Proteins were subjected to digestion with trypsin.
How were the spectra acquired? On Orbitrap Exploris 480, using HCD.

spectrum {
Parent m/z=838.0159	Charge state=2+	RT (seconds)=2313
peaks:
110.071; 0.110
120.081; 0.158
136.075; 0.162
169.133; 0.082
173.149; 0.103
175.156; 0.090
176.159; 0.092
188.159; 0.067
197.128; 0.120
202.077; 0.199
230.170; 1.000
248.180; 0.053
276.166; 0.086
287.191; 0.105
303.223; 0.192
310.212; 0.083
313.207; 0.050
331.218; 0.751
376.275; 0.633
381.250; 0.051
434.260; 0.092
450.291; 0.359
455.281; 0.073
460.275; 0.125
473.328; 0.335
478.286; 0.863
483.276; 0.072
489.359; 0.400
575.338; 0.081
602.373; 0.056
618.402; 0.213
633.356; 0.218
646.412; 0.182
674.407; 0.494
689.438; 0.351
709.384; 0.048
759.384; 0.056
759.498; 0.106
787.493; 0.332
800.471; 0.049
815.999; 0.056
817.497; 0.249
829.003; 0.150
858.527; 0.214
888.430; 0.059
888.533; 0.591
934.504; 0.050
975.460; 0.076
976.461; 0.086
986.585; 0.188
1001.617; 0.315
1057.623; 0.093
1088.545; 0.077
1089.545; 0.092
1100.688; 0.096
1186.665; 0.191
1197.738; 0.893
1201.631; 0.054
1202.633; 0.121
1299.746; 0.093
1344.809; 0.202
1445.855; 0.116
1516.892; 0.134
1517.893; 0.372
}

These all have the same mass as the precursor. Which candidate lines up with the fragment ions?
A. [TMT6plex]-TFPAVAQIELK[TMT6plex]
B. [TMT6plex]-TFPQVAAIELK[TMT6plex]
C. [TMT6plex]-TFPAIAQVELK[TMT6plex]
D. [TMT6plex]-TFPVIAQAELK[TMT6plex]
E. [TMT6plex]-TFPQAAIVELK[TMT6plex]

Candidate D.

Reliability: near certain, 99%
Peak labels: Imm-F = 120.081, PV-CO internal = 169.133, PV internal = 197.128, whole tag = 230.170, a1 = 303.223, PVI internal = 310.212, b1 = 331.218, y1 = 376.275, PVIA internal = 381.250, a2 = 450.291, b2-H2O = 460.275, b2 = 478.286, y2 = 489.359, b3 = 575.338, y3 = 618.402, a4 = 646.412, b4 = 674.407, y4 = 689.438, a5 = 759.498, b5 = 787.493, y5-NH3 = 800.471, y5 = 817.497, precursor-H2O++ = 829.003, b6 = 858.527, y6 = 888.533, b7 = 986.585, y7 = 1001.617, b8 = 1057.623, y8 = 1100.688, b9 = 1186.665, y9 = 1197.738, b10 = 1299.746, y10 = 1344.809